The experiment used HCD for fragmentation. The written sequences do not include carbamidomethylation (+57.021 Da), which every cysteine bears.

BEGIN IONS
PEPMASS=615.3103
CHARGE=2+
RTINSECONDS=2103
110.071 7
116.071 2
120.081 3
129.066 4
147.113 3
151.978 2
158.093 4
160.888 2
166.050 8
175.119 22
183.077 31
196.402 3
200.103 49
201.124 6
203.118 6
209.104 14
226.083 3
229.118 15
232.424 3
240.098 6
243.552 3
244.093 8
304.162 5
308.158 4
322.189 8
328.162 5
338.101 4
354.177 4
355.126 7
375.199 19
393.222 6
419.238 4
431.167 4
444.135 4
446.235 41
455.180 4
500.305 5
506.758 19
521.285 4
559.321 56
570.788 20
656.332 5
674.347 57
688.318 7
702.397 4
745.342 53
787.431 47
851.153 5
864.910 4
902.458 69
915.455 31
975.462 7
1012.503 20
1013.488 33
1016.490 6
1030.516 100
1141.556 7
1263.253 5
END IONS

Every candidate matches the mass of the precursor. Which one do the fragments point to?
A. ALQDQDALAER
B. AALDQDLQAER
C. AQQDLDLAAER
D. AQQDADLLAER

The answer is AQQDLDLAAER, option C. Matches among the b and y ions: 5 for A, 3 for B, 11 for C and 8 for D.

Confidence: secure, 99%
Assignments: 158.093 [y1-NH3], 175.119 [y1], 183.077 [b2-NH3], 200.103 [b2], 201.124 [int. DL-CO], 229.118 [int. DL], 244.093 [int. QD], 304.162 [y2], 328.162 [b3], 375.199 [y3], 446.235 [y4], 506.758 [y9-H2O²⁺], 559.321 [y5], 570.788 [y10-H2O²⁺], 656.332 [y6-H2O], 674.347 [y6], 787.431 [y7], 902.458 [y8], 1012.503 [y9-H2O], 1013.488 [y9-NH3], 1030.516 [y9], 1141.556 [y10-NH3]